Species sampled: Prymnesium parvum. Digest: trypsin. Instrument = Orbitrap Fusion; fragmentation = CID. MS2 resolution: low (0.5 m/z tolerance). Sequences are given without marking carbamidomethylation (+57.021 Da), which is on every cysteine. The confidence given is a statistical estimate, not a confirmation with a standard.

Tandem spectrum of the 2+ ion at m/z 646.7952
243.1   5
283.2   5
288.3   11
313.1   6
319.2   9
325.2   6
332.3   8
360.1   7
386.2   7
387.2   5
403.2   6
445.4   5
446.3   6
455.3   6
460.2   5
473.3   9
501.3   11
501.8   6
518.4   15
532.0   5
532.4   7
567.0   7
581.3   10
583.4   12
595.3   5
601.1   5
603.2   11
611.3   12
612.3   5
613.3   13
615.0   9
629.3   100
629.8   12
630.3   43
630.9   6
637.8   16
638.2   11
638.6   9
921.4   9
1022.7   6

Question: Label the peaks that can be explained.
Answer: 243.1 [a4]; 332.3 [y3]; 460.2 [y4]; 501.3 [b6-H2O]; 611.3 [y12²⁺]; 637.8 [parent-H2O²⁺]; 921.4 [y8]

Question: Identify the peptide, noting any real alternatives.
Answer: AAGATM[Oxidation]NAEQNAK
P(correct): 99%

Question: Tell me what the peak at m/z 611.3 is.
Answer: Peak m/z 611.3 -> y12²⁺: the last 12 residues (AGATMNAEQNAK), charge 2+.